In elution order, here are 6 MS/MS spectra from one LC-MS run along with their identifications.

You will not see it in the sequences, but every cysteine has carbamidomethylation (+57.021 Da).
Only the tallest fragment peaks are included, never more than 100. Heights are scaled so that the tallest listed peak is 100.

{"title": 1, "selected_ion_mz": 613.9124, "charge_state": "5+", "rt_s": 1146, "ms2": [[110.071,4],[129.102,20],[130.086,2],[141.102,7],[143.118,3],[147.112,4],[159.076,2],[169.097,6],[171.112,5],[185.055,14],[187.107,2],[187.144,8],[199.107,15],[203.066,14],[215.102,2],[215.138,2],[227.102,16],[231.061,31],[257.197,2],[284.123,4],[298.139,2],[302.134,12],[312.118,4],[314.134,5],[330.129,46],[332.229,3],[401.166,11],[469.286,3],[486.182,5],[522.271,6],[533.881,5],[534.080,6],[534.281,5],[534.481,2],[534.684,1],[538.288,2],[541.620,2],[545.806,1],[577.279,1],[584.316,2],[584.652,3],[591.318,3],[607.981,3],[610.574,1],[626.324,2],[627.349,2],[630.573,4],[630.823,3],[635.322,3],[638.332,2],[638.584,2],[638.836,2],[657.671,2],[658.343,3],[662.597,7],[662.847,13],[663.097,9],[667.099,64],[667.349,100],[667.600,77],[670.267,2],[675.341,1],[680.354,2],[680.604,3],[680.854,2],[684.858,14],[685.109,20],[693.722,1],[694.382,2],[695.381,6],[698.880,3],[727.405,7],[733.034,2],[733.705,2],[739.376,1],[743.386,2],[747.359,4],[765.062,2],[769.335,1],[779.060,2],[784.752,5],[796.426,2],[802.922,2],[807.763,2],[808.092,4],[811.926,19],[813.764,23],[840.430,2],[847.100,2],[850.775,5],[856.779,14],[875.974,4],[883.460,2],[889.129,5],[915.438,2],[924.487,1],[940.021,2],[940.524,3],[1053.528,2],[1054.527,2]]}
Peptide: DDVAPESGDTTVKKPESKKEQTPEHGKK
Conf.: 0.99
Alternatives: nothing close
Marked peaks:
- 330.13: b3
- 231.06: b2
- 813.76: y22+++
- 129.10: y1-H2O
- 811.93: y14++
- 856.78: y23+++
- 203.07: a2
- 302.13: a3
- 401.17: b4
- 727.41: y19+++
- 695.38: y6
- 889.13: y24+++
- 486.18: int. PESGD
- 784.75: y21+++
- 314.13: int. PES
- 147.11: y1
- 110.07: imm. H
- 875.97: y15++
- 312.12: b3-H2O
- 584.65: y15+++ 13C
- 698.88: y12++
- 332.23: y3
- 591.32: y10++
- 940.52: y16++ 13C
- 469.29: y4
- 802.92: y14-H2O++
- 541.62: y14+++
- 298.14: int. APE
- 940.02: y16++
- 257.20: y2-H2O
- 1054.53: y9 13C
- 584.32: y15+++
- 796.43: y7
- 130.09: y1-NH3
- 1053.53: y9
- 693.72: y18+++
- 924.49: y8

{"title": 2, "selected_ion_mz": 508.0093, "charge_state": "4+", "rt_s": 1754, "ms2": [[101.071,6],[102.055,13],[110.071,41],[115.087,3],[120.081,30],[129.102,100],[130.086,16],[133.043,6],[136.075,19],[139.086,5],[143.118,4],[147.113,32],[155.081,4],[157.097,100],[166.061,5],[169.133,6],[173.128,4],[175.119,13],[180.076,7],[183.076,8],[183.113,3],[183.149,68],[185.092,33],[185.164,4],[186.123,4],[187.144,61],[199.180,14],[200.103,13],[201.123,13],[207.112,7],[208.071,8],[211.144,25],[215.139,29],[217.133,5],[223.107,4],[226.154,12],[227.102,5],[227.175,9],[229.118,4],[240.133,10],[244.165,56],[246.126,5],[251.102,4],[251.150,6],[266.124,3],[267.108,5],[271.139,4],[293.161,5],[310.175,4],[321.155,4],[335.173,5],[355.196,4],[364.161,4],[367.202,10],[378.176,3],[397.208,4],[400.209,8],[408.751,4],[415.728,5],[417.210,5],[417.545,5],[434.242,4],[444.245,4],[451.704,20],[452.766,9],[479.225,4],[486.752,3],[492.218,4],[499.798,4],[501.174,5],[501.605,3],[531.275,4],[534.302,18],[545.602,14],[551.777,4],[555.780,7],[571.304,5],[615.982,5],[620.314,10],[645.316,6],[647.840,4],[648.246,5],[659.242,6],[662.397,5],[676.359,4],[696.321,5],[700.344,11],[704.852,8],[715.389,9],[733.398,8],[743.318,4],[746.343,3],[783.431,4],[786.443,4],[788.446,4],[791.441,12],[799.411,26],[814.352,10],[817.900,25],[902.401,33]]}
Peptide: SPPLPEHQKIPCNSAEPK
Conf.: 0.99
Alternatives: nothing close
Marked peaks:
- 157.10: a2
- 129.10: y1-H2O
- 244.17: y2
- 110.07: imm. H
- 902.40: y8
- 185.09: b2
- 147.11: y1
- 817.90: y14++
- 451.70: y8++
- 130.09: y1-NH3
- 545.60: y14+++
- 102.06: imm. E
- 226.15: y2-H2O
- 620.31: int. PEHQK
- 733.40: int. PEHQKI
- 704.85: y12++
- 101.07: imm. Q
- 659.24: int. PCNSAE
- 645.32: y6
- 133.04: imm. C(cam)
- 444.25: y4
- 364.16: int. PEH
- 531.28: y5
- 492.22: int. PEHQ
- 355.20: y3-H2O
Probably co-isolated: TLVEHVGMK (2+, m/z 507.28): b2 215.14, y3 335.17, y4 434.24, y5 571.30, y6 700.34, y7 799.41

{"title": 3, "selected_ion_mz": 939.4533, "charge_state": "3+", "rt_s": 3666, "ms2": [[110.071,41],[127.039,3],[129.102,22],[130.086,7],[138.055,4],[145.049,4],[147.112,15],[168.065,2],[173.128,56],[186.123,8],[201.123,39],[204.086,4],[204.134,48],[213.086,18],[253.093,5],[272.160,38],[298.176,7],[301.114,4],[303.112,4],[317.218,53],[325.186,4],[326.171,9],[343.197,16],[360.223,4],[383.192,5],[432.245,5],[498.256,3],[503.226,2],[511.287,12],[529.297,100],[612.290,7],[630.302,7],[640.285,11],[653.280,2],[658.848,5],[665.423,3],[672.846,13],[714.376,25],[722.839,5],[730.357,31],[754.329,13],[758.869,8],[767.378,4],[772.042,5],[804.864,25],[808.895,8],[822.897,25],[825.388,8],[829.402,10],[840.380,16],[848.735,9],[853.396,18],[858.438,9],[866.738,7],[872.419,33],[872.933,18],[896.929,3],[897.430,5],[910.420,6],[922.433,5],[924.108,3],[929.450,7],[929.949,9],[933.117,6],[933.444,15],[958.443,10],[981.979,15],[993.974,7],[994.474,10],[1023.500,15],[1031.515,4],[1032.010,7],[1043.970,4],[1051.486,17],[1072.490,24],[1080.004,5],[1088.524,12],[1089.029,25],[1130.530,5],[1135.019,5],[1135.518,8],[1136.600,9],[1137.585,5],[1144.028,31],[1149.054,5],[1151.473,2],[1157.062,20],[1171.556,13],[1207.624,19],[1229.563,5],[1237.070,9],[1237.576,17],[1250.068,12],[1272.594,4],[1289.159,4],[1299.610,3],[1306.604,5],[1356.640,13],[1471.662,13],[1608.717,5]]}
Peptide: SIAACHNVGLLAHDGQVNEDGQPDLGK as its M+1 isotope
Conf.: 0.90
Alternatives: nothing close
Marked peaks:
- 529.30: y5
- 173.13: a2
- 317.22: y3
- 204.13: y2
- 110.07: imm. H
- 201.12: b2
- 272.16: b3
- 730.36: b14++
- 1144.03: b22++
- 822.90: b16++
- 714.38: y7
- 1089.03: y21++ 13C
- 804.86: y15++
- 1072.49: y10
- 129.10: y1-H2O
- 1157.06: y22++
- 1207.62: b12
- 853.40: b8
- 213.09: int. PD
- 1051.49: b20++
- 1237.58: y23++ 13C
- 840.38: y16++
- 343.20: b4
- 933.44: parent-NH3+++
- 981.98: y19++
- 1023.50: b10
- 147.11: y1
- 1171.56: y11
- 672.85: b13++
- 1356.64: y13
- 754.33: b7
- 1471.66: y14
- 511.29: y5-H2O
- 1088.52: y21++
- 1250.07: b24++
- 640.29: b6
- 994.47: b19++ 13C
- 958.44: y9
- 829.40: y8
- 848.74: y24+++
- 1237.07: y23++
- 929.95: b18++ 13C
- 326.17: int. PDL
- 758.87: b15++
- 186.12: y2-H2O
- 1135.52: b22-NH3++
- 612.29: a6
- 993.97: b19++
- 130.09: y1-NH3
- 929.45: b18++
- 1032.01: y20++ 13C
- 933.12: parent-H2O+++
- 910.42: b9
- 1306.60: b25++
- 1080.00: b21++
- 432.25: y4
- 383.19: int. PDLG
- 253.09: int. HD
- 897.43: y17++ 13C
- 1135.02: b22-H2O++
- 1608.72: y15
- 301.11: int. DGQ
- 303.11: int. AAC
- 1272.59: y24++
- 1031.52: y20++
- 325.19: b4-H2O
- 896.93: y17++
- 1299.61: y12
- 503.23: b5

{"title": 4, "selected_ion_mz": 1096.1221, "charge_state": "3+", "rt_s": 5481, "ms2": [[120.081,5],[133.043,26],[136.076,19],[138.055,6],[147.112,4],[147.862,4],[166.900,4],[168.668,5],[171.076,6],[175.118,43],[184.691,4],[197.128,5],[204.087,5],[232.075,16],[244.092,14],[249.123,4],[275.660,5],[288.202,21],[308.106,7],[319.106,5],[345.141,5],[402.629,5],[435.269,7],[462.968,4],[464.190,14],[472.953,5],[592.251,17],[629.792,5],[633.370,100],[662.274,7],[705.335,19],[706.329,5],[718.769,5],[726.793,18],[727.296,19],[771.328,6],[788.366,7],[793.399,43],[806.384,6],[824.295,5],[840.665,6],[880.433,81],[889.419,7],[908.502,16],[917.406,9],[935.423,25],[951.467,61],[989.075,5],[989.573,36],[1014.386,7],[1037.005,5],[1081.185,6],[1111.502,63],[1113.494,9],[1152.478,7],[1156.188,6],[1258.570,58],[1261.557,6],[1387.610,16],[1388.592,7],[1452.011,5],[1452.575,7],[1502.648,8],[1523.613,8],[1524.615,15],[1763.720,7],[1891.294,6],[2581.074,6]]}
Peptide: YYHQLTEGCGNEACTNEFCASCPTFLR as its M+1 isotope
Conf.: 0.85
Alternatives: nothing close
Marked peaks:
- 633.37: y5
- 880.43: y7
- 1111.50: y9
- 951.47: y8
- 1258.57: y10
- 793.40: y6
- 175.12: y1
- 133.04: imm. C(cam)
- 935.42: b7
- 288.20: y2
- 136.08: imm. Y
- 705.34: b5
- 727.30: b12++ 13C
- 726.79: b12++
- 592.25: b4
- 232.08: int. AC
- 1387.61: y11
- 1524.62: b13 13C
- 464.19: b3
- 244.09: int. NE
- 1523.61: b13
- 662.27: b11++
- 435.27: y3
- 1152.48: b9
- 1014.39: b17++
- 308.11: int. FC
- 1452.58: b12
- 788.37: b6-H2O
- 806.38: b6
- 629.79: y10++
- 319.11: int. CAS
- 345.14: int. TNE
- 120.08: imm. F
- 249.12: int. TF

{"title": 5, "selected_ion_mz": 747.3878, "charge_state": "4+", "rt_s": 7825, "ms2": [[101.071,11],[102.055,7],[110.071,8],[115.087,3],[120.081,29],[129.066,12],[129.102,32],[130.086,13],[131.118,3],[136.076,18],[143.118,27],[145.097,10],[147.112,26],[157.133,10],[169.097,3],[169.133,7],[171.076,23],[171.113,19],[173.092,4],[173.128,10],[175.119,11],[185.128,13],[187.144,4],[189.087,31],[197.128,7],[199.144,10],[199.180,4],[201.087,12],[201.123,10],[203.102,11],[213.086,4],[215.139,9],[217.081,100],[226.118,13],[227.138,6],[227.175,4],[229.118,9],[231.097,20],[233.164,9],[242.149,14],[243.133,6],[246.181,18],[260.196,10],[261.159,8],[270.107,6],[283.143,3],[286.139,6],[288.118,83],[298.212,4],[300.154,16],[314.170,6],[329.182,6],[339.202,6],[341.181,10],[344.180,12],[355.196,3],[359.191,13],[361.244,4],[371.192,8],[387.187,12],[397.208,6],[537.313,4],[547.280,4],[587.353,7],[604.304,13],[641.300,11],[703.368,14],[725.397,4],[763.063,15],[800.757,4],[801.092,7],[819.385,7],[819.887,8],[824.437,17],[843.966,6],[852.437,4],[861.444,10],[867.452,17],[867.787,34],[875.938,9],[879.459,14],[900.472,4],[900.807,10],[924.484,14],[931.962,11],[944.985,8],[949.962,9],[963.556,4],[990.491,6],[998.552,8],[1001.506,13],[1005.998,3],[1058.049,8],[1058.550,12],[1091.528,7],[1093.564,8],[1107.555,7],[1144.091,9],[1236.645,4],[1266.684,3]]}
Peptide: TDAVEALTALNHYQIRVPN[+0.9840]GSNPYTLK
Conf.: 0.95
Alternatives: nothing close
Marked peaks:
- 217.08: b2
- 288.12: b3
- 867.79: y23+++ 13C
- 129.10: y1-H2O
- 189.09: a2
- 147.11: y1
- 136.08: imm. Y
- 867.45: y23+++
- 824.44: y22+++
- 300.15: int. AVE
- 763.06: y20+++
- 703.37: b19+++
- 879.46: y8
- 130.09: y1-NH3
- 359.19: a4
- 1001.51: y17++
- 387.19: b4
- 1058.55: y18++ 13C
- 101.07: imm. Q
- 900.81: y24+++ 13C
- 861.44: y8-H2O
- 260.20: y2
- 1144.09: y20++
- 1093.56: y19++
- 371.19: int. AVEA
- 1058.05: y18++
- 110.07: imm. H
- 102.06: imm. E
- 801.09: y21+++ 13C
- 1091.53: y10
- 270.11: b3-H2O
- 286.14: int. DAV
- 314.17: int. EAL
- 800.76: y21+++
- 361.24: y3
- 900.47: y24+++

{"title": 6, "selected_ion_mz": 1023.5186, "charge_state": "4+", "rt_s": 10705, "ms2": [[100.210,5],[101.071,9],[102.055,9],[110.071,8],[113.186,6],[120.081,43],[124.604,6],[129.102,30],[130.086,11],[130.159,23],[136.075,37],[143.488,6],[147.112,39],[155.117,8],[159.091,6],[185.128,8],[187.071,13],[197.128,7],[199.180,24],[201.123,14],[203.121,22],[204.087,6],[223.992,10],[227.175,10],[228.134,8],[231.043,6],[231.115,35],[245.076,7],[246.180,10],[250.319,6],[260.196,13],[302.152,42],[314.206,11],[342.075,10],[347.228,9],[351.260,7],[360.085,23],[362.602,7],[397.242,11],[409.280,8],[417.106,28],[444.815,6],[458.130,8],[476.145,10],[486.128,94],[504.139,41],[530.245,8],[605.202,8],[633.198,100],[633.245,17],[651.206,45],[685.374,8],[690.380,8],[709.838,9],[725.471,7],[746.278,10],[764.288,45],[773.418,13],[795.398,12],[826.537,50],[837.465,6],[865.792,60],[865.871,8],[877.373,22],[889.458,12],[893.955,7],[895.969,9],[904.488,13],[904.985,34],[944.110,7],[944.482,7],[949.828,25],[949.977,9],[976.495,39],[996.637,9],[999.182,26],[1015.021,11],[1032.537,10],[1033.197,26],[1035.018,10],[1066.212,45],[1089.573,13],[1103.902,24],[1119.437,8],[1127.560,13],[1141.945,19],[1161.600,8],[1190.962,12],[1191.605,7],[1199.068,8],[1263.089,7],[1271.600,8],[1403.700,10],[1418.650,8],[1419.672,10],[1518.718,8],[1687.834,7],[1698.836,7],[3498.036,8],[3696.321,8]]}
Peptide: CSEGSFLLTTFPRPVTVEPMDQLDDEEGLPEKLVIK as its M+1 isotope
Conf.: 0.90
Alternatives: nothing close
Marked peaks:
- 826.54: y7
- 1066.21: y28+++
- 120.08: imm. F
- 147.11: y1
- 129.10: y1-H2O
- 949.83: y25+++
- 1103.90: y29+++
- 260.20: y2
- 130.09: y1-NH3
- 1035.02: y18++
- 1032.54: y27+++
- 996.64: y9
- 102.06: imm. E
- 101.07: imm. Q
- 1418.65: b25++
- 685.37: y12++

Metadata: Organism(s): Homo sapiens. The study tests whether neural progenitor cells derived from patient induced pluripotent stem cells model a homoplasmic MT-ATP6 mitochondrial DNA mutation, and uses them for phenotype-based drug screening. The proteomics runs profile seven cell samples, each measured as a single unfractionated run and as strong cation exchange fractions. Sample conditions: method: strong cation exchange fractionation; extract: strong cation exchange peptide fraction; fraction: SCX fraction X. Digestion enzyme: trypsin. Precursors were fragmented using HCD.